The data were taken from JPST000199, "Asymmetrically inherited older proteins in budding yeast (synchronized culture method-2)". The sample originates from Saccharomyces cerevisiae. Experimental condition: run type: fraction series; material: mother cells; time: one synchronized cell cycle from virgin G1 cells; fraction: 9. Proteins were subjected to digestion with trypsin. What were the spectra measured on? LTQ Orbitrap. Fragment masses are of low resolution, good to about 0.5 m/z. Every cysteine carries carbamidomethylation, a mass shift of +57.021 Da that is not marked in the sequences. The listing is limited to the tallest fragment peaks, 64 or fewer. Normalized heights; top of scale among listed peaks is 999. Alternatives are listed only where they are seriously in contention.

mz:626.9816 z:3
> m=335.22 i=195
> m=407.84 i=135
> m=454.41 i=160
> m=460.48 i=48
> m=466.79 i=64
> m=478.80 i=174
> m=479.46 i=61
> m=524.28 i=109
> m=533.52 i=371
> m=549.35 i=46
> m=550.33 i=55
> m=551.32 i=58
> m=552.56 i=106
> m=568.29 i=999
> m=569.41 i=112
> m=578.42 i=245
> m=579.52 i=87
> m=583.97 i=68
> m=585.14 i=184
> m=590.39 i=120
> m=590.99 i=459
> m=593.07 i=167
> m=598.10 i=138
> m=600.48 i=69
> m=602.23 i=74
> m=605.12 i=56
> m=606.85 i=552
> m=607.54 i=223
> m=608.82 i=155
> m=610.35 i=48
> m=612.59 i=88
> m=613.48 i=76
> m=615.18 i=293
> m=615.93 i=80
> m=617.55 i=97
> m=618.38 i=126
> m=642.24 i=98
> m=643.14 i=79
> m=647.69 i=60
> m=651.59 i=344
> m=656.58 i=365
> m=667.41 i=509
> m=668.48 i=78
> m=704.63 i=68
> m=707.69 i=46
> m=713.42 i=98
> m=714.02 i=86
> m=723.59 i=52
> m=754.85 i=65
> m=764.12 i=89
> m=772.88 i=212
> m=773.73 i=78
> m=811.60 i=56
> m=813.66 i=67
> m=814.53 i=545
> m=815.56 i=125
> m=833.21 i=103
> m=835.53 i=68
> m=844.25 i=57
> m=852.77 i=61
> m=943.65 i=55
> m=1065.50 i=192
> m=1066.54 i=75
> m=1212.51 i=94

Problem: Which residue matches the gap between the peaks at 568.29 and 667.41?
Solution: The interval measures 99.12 and matches valine (V), residue mass 99.07.

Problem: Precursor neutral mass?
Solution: 1877.923 Da, i.e. (m/z − 1.00728) × 3.

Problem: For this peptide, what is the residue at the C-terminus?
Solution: Arginine, i.e. R.

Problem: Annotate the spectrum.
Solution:
m/z 454.41: y3
m/z 568.29: y4
m/z 667.41: y5
m/z 814.53: y6
m/z 407.84: y6^2
m/z 943.65: y7
m/z 651.59: y10^2
m/z 833.21: y13^2
m/z 578.42: b5
m/z 835.53: b7
m/z 1065.50: b9
m/z 533.52: b9^2
m/z 1212.51: b10
m/z 606.85: b10^2
m/z 656.58: b11^2
m/z 713.42: b12^2
m/z 551.32: y4-NH3
m/z 524.28: b9-H2O^2
m/z 598.10: b10-H2O^2
m/z 569.41: y4 isotope
m/z 579.52: b5 isotope
m/z 668.48: y5 isotope
m/z 815.56: y6 isotope
m/z 1066.54: b9 isotope

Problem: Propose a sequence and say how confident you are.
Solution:
1) VDIHIPCTEFVNLCR(+6.02) (very high, 99%)

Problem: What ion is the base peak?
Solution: m/z 568.29 is due to y4, that is, the last 4 residues (NLCR), charge 1+.

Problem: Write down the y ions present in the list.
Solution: y3, y4, y5, y6, y7, y10 and y13.